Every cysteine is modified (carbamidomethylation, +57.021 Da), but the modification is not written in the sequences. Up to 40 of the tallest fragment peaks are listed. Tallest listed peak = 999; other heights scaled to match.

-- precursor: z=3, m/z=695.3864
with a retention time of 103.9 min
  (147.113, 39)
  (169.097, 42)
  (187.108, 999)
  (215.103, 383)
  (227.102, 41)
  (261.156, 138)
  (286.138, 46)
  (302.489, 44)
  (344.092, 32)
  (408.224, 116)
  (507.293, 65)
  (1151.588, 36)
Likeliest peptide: DVLGDVGVRDLPEIVVFNK
ID confidence: good
Chemical formula: C94H154N24O29
Monoisotopic mass: 2083.1314 Da
Mass error: +2.9 ppm
Backbone bonds with an ion: 5 of 18
Source protein: GTPase HflX (hflX, A0AAD3X4J4)
Position in protein: 385-403
Stretches of unproven order: D1-V2, L3-V15
Ion assignments: 147.113 (y1); 187.108 (a2); 215.103 (b2); 227.102 (internal-PE); 261.156 (y2); 286.138 (internal-LGD); 408.224 (y3); 507.293 (y4)

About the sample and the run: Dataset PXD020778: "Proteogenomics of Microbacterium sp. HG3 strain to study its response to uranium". Taxonomy: Microbacterium sp. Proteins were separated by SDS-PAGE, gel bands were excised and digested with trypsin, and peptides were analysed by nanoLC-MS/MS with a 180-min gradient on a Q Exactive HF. The peptides come from proteins digested with trypsin. Acquired on Q Exactive HF.